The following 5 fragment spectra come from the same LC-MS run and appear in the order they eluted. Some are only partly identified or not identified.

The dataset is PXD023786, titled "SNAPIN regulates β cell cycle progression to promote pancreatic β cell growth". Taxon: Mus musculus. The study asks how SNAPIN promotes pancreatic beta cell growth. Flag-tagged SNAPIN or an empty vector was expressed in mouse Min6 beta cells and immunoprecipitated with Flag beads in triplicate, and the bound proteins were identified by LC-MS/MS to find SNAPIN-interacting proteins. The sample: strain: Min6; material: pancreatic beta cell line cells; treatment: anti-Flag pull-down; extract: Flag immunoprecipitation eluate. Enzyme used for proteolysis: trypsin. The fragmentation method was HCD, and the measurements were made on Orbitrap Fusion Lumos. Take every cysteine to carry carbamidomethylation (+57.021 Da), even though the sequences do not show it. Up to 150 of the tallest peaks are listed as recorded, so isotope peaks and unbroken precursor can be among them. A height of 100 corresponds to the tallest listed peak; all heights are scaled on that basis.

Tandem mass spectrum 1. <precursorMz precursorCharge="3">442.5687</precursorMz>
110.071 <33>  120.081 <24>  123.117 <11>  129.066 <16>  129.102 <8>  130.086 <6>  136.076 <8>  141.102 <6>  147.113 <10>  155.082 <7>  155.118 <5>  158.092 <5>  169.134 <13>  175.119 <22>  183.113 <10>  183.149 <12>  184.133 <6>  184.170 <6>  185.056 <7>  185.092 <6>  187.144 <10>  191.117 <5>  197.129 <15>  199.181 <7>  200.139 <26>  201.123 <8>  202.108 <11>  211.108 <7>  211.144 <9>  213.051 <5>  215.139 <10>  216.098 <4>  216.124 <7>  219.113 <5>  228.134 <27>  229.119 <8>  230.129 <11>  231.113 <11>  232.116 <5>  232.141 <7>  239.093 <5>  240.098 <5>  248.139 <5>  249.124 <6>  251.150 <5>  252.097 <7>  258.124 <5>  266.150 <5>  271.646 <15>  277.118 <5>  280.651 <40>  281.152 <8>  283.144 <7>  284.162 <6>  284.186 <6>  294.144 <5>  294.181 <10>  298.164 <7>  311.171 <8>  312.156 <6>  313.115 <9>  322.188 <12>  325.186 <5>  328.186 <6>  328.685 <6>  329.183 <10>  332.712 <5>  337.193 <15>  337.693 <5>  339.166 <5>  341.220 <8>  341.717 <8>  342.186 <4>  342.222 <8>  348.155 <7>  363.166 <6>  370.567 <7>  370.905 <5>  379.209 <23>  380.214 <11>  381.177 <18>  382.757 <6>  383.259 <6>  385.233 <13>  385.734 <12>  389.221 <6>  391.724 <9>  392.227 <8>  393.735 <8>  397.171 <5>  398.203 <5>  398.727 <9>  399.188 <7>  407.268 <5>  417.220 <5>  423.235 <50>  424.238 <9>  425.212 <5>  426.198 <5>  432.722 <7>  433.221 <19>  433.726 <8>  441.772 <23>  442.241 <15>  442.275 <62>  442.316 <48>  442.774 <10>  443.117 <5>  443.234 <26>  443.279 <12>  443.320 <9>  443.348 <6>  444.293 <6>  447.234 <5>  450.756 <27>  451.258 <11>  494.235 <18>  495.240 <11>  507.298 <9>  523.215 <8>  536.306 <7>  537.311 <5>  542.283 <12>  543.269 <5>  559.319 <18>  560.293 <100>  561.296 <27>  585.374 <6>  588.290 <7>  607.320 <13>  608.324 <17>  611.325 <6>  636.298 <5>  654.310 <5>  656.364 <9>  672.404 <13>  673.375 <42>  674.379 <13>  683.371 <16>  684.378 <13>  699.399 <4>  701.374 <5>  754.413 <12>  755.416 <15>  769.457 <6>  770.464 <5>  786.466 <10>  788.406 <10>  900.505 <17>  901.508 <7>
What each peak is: 175.12 y1 | 322.19 y2 | 423.24 y3 | 560.29 y4 | 280.65 y4++ | 673.38 y5 | 337.19 y5++ | 786.47 y6 | 393.74 y6++ | 900.51 y7 | 450.76 y7++ | 507.30 y8++ | 313.12 b3 | 426.20 b4 | 158.09 y1-NH3 | 542.28 y4-H2O | 543.27 y4-NH3 | 271.65 y4-H2O++ | 328.19 y5-H2O++ | 213.05 b2-NH3 | 523.22 b5-NH3 | 636.30 b6-NH3 | 398.20 a4 | 169.13 T[Dehydrated]I-CO internal | 197.13 T[Dehydrated]I internal | 200.14 IN-CO internal | 228.13 IN internal | 231.11 TF-H2O internal | 249.12 TF internal | 251.15 IH internal | 311.17 NT[Dehydrated]I internal | 341.22 INL internal | 425.21 NT[Dehydrated]IN internal | 110.07 Imm-H | 120.08 Imm-F | 281.15 y4++ isotope | 337.69 y5++ isotope | 424.24 y3 isotope | 451.26 y7++ isotope | 561.30 y4 isotope | 674.38 y5 isotope | 901.51 y7 isotope
Candidate peptides:
1) DNT[Dehydrated]INLIHTFR | 75%
2) D[Dehydrated]NTINLIHTFR | 15%

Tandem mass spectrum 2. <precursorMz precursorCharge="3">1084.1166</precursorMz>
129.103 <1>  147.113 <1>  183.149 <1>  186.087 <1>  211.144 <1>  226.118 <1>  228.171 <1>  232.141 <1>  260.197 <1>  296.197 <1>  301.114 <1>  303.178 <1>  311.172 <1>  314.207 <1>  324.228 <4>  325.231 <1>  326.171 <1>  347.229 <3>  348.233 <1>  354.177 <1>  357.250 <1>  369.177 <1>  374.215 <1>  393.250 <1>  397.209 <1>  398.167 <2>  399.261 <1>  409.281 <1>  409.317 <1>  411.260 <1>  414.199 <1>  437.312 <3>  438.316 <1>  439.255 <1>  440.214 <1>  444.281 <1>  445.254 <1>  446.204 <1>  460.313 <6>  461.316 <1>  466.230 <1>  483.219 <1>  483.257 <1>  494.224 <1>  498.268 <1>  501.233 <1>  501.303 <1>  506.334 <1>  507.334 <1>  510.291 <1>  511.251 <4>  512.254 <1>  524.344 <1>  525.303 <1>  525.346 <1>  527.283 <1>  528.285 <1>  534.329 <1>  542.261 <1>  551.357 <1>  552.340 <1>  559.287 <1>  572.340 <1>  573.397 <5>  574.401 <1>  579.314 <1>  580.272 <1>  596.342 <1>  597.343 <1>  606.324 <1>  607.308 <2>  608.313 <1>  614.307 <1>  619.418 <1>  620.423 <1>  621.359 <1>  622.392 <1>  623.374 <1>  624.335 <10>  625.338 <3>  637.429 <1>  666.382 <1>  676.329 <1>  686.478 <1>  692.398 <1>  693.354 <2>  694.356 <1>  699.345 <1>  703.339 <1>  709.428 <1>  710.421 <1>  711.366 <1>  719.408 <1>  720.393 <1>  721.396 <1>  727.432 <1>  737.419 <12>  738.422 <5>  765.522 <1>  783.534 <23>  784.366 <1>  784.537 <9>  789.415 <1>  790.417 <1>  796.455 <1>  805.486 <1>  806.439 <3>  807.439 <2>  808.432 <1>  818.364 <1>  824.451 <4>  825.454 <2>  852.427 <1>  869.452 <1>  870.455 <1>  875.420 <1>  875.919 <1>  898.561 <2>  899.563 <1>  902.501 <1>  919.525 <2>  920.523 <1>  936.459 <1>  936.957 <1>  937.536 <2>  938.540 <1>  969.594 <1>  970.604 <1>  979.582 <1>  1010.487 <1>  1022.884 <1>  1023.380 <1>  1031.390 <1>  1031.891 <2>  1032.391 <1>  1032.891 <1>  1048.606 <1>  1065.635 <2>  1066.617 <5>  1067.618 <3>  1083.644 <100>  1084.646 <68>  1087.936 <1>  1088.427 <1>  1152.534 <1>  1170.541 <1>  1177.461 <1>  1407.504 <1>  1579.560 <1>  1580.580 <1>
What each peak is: 232.14 y2 | 303.18 y3 | 374.22 y4 | 445.25 y5 | 703.34 y7 | 818.36 y8 | 1177.46 y11 | 1407.50 y13 | 1579.56 y15 | 1031.39 y19++ | 1087.94 y20++ | 1022.88 y19-NH3++ | 1023.38 y19-NH3++ isotope | 1031.89 y19++ isotope | 1032.39 y19++ 2nd isotope | 1032.89 y19++ 3rd isotope
Candidate peptides:
1) GSPGGVEM[Oxidation]NVELPQQEGDDDDDEDEEAAAGR as its M+3 isotope | 45%
2) GSP[Oxidation]GGVEMNVELPQQEGDDDDDEDEEAAAGR as its M+3 isotope | 15%
3) anything else | 40%

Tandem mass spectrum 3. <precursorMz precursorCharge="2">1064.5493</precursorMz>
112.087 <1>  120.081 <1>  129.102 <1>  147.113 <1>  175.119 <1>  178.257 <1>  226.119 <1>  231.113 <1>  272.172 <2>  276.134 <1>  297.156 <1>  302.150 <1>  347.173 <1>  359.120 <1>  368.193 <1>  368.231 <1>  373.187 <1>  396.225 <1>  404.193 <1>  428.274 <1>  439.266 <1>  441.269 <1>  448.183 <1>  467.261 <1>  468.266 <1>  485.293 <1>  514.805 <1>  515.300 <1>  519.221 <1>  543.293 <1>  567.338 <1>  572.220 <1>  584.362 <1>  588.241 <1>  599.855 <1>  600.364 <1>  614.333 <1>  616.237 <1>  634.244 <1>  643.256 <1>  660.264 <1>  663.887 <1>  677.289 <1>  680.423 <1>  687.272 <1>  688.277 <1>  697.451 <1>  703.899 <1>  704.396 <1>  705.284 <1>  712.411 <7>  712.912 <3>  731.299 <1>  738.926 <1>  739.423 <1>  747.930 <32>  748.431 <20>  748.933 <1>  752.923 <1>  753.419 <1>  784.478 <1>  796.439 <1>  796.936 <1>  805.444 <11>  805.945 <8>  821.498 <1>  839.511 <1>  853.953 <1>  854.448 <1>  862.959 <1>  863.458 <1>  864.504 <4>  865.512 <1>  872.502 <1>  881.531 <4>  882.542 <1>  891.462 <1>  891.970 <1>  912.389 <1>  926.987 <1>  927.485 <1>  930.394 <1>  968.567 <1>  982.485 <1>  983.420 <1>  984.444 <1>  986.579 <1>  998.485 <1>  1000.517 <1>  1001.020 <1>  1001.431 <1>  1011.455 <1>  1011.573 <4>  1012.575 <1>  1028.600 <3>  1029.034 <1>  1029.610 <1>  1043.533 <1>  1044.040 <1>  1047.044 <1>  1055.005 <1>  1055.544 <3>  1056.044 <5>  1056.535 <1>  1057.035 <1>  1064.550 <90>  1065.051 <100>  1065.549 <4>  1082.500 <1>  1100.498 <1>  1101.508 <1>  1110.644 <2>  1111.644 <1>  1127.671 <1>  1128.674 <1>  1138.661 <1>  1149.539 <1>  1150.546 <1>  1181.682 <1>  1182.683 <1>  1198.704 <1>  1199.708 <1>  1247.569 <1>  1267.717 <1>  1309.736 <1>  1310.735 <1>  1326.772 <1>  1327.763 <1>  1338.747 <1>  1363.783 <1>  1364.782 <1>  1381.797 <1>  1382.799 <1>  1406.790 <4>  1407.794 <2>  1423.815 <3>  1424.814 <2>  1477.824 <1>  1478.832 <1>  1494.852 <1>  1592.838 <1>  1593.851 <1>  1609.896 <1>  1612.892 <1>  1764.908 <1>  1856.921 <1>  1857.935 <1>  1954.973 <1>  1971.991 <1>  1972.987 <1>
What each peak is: 175.12 y1 | 272.17 y2 | 428.27 y3 | 485.29 y4 | 584.36 y5 | 697.45 y6 | 784.48 y7 | 881.53 y8 | 1028.60 y9 | 1127.67 y10 | 1198.70 y11 | 599.86 y11++ | 1326.77 y12 | 663.89 y12++ | 1423.82 y13 | 712.41 y13++ | 1494.85 y14 | 747.93 y14++ | 805.44 y15++ | 862.96 y16++ | 891.46 y17++ | 926.99 y18++ | 1000.52 y19++ | 1029.03 y20++ | 276.13 b3 | 347.17 b4 | 404.19 b5 | 519.22 b6 | 634.24 b7 | 705.28 b8 | 930.39 b10 | 1001.43 b11 | 1100.50 b12 | 1247.57 b13 | 1856.92 b19 | 468.27 y4-NH3 | 567.34 y5-NH3 | 680.42 y6-NH3 | 864.50 y8-NH3 | 1011.57 y9-NH3 | 1110.64 y10-NH3 | 1181.68 y11-NH3 | 1309.74 y12-NH3 | 1406.79 y13-NH3 | 703.90 y13-NH3++ | 1477.82 y14-NH3 | 738.93 y14-H2O++ | 739.42 y14-NH3++ | 796.44 y15-H2O++ | 796.94 y15-NH3++ | 853.95 y16-H2O++ | 1764.91 y17-NH3 | 616.24 b7-H2O | 687.27 b8-H2O | 912.39 b10-H2O | 983.42 b11-H2O | 1082.50 b12-H2O | 677.29 a8 | 1055.54 p-H2O++ | 1056.04 p-NH3++ | 1064.55 p++ | 226.12 PQ internal | 297.16 APQ internal | 359.12 AGDD internal | 368.19 APQA internal | 396.23 PQAV internal | 543.29 PQAVF internal | 112.09 Imm-R-NH3 | 120.08 Imm-F | 688.28 b8-H2O isotope | 704.40 y13-NH3++ isotope | 712.91 y13++ isotope | 748.43 y14++ isotope | 748.93 y14++ 2nd isotope | 805.95 y15++ isotope | 854.45 y16-H2O++ isotope | 863.46 y16++ isotope | 865.51 y8-NH3 isotope | 882.54 y8 isotope | 891.97 y17++ isotope | 927.49 y18++ isotope | 1001.02 y19++ isotope | 1012.58 y9-NH3 isotope | 1029.61 y9 isotope | 1065.05 p++ isotope | 1065.55 p++ 2nd isotope | 1101.51 b12 isotope | 1111.64 y10-NH3 isotope | 1128.67 y10 isotope | 1182.68 y11-NH3 isotope | 1199.71 y11 isotope | 1310.74 y12-NH3 isotope | 1407.79 y13-NH3 isotope | 1424.81 y13 isotope | 1478.83 y14-NH3 isotope | 1857.94 b19 isotope
Candidate peptides:
1) AGFAGDDAPQAVFPSIVGRPR | 75%
2) anything else | 25%

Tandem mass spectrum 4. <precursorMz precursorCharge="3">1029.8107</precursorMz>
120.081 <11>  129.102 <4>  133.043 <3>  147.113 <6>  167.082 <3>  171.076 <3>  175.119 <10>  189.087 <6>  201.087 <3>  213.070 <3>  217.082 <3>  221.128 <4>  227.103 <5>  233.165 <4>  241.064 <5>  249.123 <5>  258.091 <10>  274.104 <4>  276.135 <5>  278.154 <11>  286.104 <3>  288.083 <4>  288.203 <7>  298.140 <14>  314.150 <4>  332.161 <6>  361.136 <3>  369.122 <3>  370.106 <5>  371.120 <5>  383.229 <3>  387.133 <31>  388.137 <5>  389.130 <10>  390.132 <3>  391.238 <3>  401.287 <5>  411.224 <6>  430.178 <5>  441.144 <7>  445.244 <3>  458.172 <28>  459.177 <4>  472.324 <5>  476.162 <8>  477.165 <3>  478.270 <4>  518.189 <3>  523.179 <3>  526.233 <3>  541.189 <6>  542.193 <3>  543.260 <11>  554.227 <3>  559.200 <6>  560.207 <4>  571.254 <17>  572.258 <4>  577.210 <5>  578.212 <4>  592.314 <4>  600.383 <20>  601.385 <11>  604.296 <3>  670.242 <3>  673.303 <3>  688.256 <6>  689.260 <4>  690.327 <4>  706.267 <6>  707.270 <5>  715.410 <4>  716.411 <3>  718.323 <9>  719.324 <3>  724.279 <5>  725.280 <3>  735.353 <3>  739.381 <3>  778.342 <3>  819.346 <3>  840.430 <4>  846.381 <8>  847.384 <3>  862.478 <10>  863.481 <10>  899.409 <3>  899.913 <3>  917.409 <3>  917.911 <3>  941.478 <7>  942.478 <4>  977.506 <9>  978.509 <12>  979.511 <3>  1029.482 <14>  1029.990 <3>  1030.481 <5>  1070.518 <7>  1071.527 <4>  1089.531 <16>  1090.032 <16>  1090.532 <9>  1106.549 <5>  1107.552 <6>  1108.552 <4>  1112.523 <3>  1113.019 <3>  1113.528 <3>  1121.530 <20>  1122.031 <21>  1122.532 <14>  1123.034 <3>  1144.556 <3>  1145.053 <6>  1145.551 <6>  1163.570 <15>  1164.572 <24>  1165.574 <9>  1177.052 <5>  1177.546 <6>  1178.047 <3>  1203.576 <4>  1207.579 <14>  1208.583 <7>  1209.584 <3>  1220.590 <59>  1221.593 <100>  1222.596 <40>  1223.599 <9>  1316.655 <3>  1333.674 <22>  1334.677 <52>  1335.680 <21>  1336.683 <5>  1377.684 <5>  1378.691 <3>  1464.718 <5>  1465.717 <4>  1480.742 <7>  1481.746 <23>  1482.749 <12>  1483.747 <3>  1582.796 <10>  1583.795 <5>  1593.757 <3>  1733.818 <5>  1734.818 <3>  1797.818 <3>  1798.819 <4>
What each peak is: 147.11 y1 | 278.15 y2 | 391.24 y3 | 478.27 y4 | 592.31 y5 | 739.38 y6 | 840.43 y7 | 941.48 y8 | 1070.52 y9 | 1207.58 y10 | 604.30 y10++ | 1377.68 y12 | 227.10 b2 | 298.14 b3 | 411.22 b4 | 129.10 y1-H2O | 383.23 a4 | 120.08 Imm-F | 133.04 Imm-C(cam) | 942.48 y8 isotope | 1071.53 y9 isotope | 1208.58 y10 isotope | 1209.58 y10 2nd isotope | 1378.69 y12 isotope
Candidate peptides:
1) PEALFQPSFLGM[Oxidation]ESCGIHETTFNSIMK | 85%
2) anything else | 15%

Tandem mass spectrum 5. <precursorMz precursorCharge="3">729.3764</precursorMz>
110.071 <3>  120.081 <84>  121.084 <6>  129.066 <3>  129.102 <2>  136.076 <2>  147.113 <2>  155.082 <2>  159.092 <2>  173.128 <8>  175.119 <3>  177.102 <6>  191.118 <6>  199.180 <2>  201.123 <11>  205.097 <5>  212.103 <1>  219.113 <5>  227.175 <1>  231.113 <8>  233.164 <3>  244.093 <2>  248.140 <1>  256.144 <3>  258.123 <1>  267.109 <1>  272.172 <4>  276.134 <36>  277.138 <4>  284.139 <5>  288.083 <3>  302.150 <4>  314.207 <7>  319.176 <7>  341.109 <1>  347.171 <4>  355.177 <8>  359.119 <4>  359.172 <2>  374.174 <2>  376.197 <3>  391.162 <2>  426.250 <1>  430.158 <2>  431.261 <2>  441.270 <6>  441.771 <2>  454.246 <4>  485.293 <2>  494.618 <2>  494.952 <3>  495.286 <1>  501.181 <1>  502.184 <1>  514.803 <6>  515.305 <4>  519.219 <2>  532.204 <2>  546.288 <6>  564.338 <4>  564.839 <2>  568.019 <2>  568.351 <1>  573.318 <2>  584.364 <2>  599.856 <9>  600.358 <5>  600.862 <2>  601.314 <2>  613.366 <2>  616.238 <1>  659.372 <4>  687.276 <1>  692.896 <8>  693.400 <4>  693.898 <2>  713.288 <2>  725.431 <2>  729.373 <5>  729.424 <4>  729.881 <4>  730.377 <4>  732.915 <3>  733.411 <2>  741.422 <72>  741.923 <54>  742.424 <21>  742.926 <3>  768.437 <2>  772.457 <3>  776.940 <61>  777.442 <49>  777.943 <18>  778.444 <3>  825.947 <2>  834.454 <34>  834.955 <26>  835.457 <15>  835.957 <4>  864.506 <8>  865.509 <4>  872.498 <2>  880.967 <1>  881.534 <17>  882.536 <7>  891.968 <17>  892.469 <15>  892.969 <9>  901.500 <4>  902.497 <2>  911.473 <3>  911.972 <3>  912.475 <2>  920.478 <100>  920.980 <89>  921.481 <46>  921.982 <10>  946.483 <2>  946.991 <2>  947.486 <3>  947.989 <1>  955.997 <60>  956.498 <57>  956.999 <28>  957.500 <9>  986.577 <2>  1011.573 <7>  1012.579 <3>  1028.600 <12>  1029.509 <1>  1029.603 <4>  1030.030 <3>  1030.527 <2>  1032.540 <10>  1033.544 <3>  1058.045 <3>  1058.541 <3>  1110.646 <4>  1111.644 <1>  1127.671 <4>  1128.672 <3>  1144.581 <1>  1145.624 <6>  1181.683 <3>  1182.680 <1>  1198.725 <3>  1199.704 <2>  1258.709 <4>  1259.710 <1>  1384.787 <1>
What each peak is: 175.12 y1 | 272.17 y2 | 485.29 y4 | 584.36 y5 | 881.53 y8 | 441.27 y8++ | 1028.60 y9 | 514.80 y9++ | 1127.67 y10 | 564.34 y10++ | 599.86 y11++ | 1384.79 y12 | 692.90 y12++ | 741.42 y13++ | 776.94 y14++ | 834.45 y15++ | 891.97 y16++ | 920.48 y17++ | 956.00 y18++ | 1058.05 y20++ | 129.07 b2 | 276.13 b3 | 347.17 b4 | 519.22 b6 | 864.51 y8-NH3 | 1011.57 y9-NH3 | 1110.65 y10-NH3 | 1181.68 y11-NH3 | 732.92 y13-NH3++ | 825.95 y15-NH3++ | 911.47 y17-H2O++ | 946.99 y18-H2O++ | 258.12 b3-H2O | 616.24 b7-H2O | 687.28 b8-H2O | 248.14 a3 | 319.18 a4 | 729.37 p+++ | 173.13 SI-CO internal | 177.10 GF-CO internal | 191.12 FA-CO internal | 201.12 SI internal | 205.10 GF internal | 219.11 FA internal | 244.09 AGD internal | 256.14 PW-CO internal | 284.14 PW internal | 288.08 GDD internal | 355.18 APW internal | 359.12 AGDD internal | 391.16 FAGD internal | 454.25 PWAV internal | 601.31 PWAVF internal | 120.08 Imm-F | 159.09 Imm-W | 121.08 Imm-F isotope | 277.14 b3 isotope | 441.77 y8++ isotope | 515.31 y9++ isotope | 564.84 y10++ isotope | 600.36 y11++ isotope | 600.86 y11++ 2nd isotope | 693.40 y12++ isotope | 693.90 y12++ 2nd isotope | 733.41 y13-NH3++ isotope | 741.92 y13++ isotope | 742.42 y13++ 2nd isotope | 742.93 y13++ 3rd isotope | 777.44 y14++ isotope | 777.94 y14++ 2nd isotope | 778.44 y14++ 3rd isotope | 834.96 y15++ isotope | 835.46 y15++ 2nd isotope | 835.96 y15++ 3rd isotope | 865.51 y8-NH3 isotope | 882.54 y8 isotope | 892.47 y16++ isotope | 892.97 y16++ 2nd isotope | 911.97 y17-H2O++ isotope | 912.48 y17-H2O++ 2nd isotope | 920.98 y17++ isotope | 921.48 y17++ 2nd isotope | 921.98 y17++ 3rd isotope | 947.49 y18-H2O++ isotope | 947.99 y18-H2O++ 2nd isotope | 956.50 y18++ isotope | 957.00 y18++ 2nd isotope | 957.50 y18++ 3rd isotope | 1012.58 y9-NH3 isotope | 1029.60 y9 isotope | 1058.54 y20++ isotope | 1111.64 y10-NH3 isotope | 1128.67 y10 isotope | 1182.68 y11-NH3 isotope
Candidate peptides:
1) AGFAGDDAPWAVFPSIVGRPR | 75%
2) anything else | 25%